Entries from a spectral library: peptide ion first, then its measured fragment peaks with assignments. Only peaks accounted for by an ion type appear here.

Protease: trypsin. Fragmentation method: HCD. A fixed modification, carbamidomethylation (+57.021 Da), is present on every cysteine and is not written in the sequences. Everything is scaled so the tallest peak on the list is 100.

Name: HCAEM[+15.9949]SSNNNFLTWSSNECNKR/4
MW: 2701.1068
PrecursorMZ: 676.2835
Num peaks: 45
159.091 51 imm. W
175.118 40 y1
229.092 23 internal NN
298.096 38 b2
323.109 67 b5++
351.123 13 b3-H2O
357.619 19 b6-H2O++
369.133 28 b3
401.135 32 b7-H2O++
454.205 12 y7++
458.156 14 b8-H2O++
497.721 23 y8++
498.176 82 b4
524.182 20 b9++
572.692 12 b10-NH3++
577.284 20 y4
581.205 39 b10++
590.760 34 y9++
628.618 13 y15+++
641.284 70 y10++
645.209 48 b5
654.738 36 b11++
671.778 35 precursor-H2O++++
672.027 84 precursor-NH3++++
672.277 100 precursor-NH3++++ iso1
697.825 82 y11++
706.328 14 y5
714.233 22 b6-H2O
732.241 18 b6
771.360 49 y12++
801.266 11 b7-H2O
819.276 12 b7
828.381 26 y13++
876.895 14 y14-NH3++
885.402 36 y14++
907.398 33 y7
933.916 18 y15-NH3++
934.410 31 y15-NH3++ iso1
942.425 59 y15++
977.413 20 y8-NH3
985.936 12 y16++
994.433 81 y8
1161.403 12 b10
1180.509 29 y9
1281.564 33 y10
Estimated confidence: 99%

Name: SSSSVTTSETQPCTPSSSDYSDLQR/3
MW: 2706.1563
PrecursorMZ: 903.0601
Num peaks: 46
157.097 5 internal PS-CO
167.081 9 internal PS-H2O
175.071 10 b2
175.119 13 y1
185.092 7 internal PS
217.081 4 internal SE
230.096 10 internal PC-CO
230.113 5 internal TQ
244.093 7 b3-H2O
258.090 18 internal PC
303.177 5 y2
331.124 10 b4-H2O
359.137 13 internal PCT
416.261 19 y3
430.193 10 b5-H2O
448.204 8 b5
531.288 4 y4
549.251 5 b6
618.320 11 y5
627.783 35 y11++
650.295 4 b7
669.300 5 y12-H2O++
678.304 9 y12++
781.383 21 y6
797.840 5 y14-H2O++
806.847 100 y14++
870.878 8 y15++
896.412 9 y7
921.403 6 y16++
949.415 4 b10-H2O
967.423 6 b10
983.443 11 y8
1029.436 6 y18++
1029.941 8 y18++ iso1
1070.472 13 y9
1077.467 17 b11-H2O
1079.960 4 y19++
1095.478 30 b11
1130.486 6 y20++
1130.990 8 y20++ iso1
1157.507 12 y10
1236.547 5 y11-H2O
1254.558 65 y11
1355.604 11 y12
1453.606 7 b14
1612.688 15 y14
Estimated confidence: 99%